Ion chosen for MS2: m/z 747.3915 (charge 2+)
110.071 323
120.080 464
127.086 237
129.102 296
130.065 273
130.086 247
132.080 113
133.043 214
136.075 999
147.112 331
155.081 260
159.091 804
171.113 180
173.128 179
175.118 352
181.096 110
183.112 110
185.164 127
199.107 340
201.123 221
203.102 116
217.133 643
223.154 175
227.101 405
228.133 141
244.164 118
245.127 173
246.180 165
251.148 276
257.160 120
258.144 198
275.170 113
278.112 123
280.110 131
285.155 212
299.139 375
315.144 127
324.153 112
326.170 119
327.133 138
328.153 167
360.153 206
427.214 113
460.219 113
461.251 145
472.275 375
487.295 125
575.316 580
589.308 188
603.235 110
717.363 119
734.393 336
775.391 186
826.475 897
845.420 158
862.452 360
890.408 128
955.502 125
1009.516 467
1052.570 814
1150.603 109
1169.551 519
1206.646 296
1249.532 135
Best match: WTGPPEPIEAAVAR, 0.99
Monoisotopic mass: 1492.7674 Da
Error: +0.7 ppm
Source protein: Lactotransferrin (LTF, P02788)
Protein positions: 157-170
Precursor neutral mass: 1492.768 Da
Fragment ions: 175.118 = y1, 487.295 = y5, 826.475 = y8, 1052.570 = y10, 575.316 = y11²⁺, 1206.646 = y12, 324.153 = int(PPE), 159.091 = imm W

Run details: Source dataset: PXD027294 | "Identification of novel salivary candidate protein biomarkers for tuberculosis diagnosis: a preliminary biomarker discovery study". This sample is of Homo sapiens origin. Conditions of this sample: material: saliva. Enzyme used for proteolysis: trypsin. MS/MS on Q Exactive, fragmentation by HCD.